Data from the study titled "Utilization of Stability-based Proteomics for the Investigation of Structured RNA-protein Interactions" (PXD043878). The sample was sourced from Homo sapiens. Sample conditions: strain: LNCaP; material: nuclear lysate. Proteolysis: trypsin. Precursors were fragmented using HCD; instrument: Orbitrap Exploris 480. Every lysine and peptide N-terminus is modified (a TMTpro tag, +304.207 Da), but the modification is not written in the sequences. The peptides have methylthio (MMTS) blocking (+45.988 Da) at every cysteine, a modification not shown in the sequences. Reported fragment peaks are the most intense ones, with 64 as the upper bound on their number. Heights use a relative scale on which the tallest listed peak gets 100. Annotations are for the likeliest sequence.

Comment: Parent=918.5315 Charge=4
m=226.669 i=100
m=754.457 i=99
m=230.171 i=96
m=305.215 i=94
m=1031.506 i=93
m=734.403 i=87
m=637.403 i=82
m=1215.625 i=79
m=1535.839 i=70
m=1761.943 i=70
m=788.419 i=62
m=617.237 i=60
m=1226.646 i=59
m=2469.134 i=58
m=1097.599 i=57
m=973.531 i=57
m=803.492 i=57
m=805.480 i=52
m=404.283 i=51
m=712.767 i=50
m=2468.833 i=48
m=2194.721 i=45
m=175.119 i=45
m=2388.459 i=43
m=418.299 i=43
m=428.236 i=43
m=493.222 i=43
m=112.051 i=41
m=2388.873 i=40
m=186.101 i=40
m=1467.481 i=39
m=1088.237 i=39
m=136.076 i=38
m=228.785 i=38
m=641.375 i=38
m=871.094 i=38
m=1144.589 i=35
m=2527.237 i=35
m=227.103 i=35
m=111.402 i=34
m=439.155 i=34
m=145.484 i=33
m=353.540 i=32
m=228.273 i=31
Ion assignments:
ion	m/z
y7	754.457
intact tag	305.215
b9^3	637.403
y14	1535.839
y16	1761.943
y11	1226.646
y10	1097.599
int. KEQL	803.492
b1	404.283
b11^3	712.767
y1	175.119
y6	641.375
Call: VKEQLEAAKPEPVIEEVDLANLAPR, probability 90%
Modified residues: only the fixed ones
Chemical formula: C146[13C]21H279N35[15N]6O49
Mass error: -4.3 ppm
Matched intensity: 33%
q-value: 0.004
Neutral mass: 3670.097 Da
Residues the ladder does not order: K2-K9, P10-E11, P12-I14, E16-D18, A20-P24